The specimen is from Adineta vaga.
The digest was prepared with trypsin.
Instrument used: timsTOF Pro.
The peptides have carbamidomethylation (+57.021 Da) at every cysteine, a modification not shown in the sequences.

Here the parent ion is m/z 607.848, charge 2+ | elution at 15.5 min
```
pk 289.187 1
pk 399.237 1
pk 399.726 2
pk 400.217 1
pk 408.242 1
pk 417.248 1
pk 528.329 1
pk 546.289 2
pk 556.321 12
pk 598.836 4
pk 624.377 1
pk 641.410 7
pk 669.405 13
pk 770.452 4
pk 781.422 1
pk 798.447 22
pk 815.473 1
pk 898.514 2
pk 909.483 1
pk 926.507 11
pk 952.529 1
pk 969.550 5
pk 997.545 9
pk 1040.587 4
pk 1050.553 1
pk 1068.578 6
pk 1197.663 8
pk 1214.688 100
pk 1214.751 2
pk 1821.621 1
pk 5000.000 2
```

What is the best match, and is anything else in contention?
RLTANIEQAAK, probability 0.99

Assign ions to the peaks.
289.187: y3 | 399.237: y4-H2O | 399.726: b7²⁺ | 400.217: y4-NH3 | 417.248: y4 | 528.329: a5 | 546.289: y5 | 556.321: b5 | 598.836: parent-H2O²⁺ | 641.410: a6 | 669.405: b6 | 770.452: a7 | 781.422: b7-NH3 | 798.447: b7 | 898.514: a8 | 909.483: b8-NH3 | 926.507: b8 | 969.550: a9 | 997.545: b9 | 1040.587: a10 | 1068.578: b10 | 1214.688: parent